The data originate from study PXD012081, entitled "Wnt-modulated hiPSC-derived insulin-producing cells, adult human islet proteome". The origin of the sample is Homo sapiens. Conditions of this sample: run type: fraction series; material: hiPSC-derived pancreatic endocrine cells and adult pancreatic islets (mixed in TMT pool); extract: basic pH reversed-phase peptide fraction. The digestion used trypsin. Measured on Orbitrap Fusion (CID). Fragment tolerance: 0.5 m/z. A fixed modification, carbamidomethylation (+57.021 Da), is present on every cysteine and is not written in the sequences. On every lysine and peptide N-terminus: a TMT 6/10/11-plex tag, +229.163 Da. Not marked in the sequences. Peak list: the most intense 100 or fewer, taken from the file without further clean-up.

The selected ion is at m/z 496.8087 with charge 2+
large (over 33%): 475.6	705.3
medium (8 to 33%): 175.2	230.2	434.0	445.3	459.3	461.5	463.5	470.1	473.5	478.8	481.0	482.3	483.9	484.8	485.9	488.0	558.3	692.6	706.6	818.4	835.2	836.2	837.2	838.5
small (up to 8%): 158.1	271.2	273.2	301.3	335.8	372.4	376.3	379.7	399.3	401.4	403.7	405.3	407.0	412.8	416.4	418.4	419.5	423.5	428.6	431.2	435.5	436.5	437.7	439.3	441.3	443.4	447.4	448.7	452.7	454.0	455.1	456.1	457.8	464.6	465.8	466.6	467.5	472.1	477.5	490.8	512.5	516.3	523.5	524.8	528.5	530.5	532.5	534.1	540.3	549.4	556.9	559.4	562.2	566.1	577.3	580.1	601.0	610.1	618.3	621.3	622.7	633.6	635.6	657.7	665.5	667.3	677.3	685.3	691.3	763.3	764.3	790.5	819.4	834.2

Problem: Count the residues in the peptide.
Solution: 7 residues in total.

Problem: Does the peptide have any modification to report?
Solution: No.

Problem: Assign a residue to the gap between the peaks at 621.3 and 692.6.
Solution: The gap amounts to 71.3; the matching residue is alanine (A) at residue mass 71.0.

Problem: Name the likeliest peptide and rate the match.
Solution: AASVFIR [99%]

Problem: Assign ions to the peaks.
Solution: {"175.2": "y1", "273.2": "a1", "301.3": "b1", "372.4": "b2", "441.3": "b3-H2O", "459.3": "b3", "488.0": "precursor-H2O++", "540.3": "b4-H2O", "558.3": "b4", "559.4": "b4 iso1", "621.3": "y5", "692.6": "y6", "705.3": "b5", "818.4": "b6", "819.4": "b6 iso1"}

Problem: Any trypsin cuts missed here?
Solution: No, none.

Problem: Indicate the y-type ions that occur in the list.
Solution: y1, y5 and y6.

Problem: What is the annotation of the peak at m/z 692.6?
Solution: The peak at m/z 692.6 belongs to y6, i.e. the last 6 residues (ASVFIR), charge 1+.